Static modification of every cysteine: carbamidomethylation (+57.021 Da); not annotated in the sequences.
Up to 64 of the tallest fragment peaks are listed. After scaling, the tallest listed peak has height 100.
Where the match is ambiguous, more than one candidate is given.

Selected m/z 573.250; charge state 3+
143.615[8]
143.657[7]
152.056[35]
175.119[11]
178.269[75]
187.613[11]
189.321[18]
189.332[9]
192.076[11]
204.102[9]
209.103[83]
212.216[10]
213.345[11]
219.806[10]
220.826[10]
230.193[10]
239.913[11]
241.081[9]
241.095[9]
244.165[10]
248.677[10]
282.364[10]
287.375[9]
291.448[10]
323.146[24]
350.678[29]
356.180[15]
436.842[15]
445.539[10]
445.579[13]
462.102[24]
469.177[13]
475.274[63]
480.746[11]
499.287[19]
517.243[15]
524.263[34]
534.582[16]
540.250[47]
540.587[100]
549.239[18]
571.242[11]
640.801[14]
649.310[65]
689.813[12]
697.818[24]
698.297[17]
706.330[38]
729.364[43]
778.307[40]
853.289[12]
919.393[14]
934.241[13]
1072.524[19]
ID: AHNPENDLES[Phospho]NNKR 99%
Modified residues: phosphorylation on S10
Elemental formula: C65H105N24O29P
Calculated mass: 1716.7217 Da
Share of listed intensity explained: 37%
Bond coverage: 6 of 13
Observed mass: 1716.728 Da
Residues whose order the peaks leave open: A1-H2, P4-E5, N6-D7, L8-E9, S10-K13
Peak assignments: y1 175.119; b2 209.103; b3 323.146; precursor-H3PO4+++ 540.587; b5 549.239; y11-H3PO4++ 649.310; y5 698.297; y12-H3PO4++ 706.330; y6-H3PO4 729.364; b7 778.307

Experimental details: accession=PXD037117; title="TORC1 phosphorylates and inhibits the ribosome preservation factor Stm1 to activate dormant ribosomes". Species in the dataset: Saccharomyces cerevisiae and Homo sapiens. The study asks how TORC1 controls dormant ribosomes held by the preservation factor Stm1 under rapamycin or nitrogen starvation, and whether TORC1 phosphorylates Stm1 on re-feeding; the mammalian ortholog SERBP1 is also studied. Sample details: extract: phosphopeptides (Fe(III)-IMAC enrichment). Mass spectrometer: Orbitrap Fusion Lumos.